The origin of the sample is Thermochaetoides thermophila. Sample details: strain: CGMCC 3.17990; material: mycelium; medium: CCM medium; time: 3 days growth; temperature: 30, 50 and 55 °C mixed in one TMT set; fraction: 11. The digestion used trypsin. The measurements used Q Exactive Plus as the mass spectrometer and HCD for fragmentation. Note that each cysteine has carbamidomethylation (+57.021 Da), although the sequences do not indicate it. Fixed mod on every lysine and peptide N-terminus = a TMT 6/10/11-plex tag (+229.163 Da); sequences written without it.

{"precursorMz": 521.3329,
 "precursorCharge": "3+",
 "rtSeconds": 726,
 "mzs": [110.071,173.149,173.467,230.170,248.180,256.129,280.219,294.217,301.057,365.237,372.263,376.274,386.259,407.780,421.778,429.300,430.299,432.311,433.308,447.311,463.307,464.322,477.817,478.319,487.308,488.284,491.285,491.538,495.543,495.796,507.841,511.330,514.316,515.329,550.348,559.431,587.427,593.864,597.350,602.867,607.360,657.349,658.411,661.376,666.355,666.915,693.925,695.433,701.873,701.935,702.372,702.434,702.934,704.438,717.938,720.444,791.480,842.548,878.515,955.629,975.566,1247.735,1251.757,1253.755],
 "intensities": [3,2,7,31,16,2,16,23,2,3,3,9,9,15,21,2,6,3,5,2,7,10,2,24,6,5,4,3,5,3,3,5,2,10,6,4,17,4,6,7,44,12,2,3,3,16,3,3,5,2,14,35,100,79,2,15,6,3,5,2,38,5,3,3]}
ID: KPSALSGSK (high, 99%)
Share of listed intensity explained: 45% | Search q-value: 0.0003 | Protein's organism: Chaetomium thermophilum | Order not fixed by the main ion series: S6-G7
What each peak is:
  376.27 y1
  463.31 y2
  607.36 y4
  720.44 y5
  791.48 y6
  878.52 y7
  975.57 y8
  488.28 y8^2+
  587.43 b1
  294.22 b1^2+
  386.26 b3^2+
  842.55 b4
  421.78 b4^2+
  955.63 b5
  478.32 b5^2+
  550.35 b7^2+
  593.86 b8^2+
  702.43 y5-H2O
  559.43 a1
  515.33 parent-H2O^3+
  256.13 PSA internal
  230.17 whole tag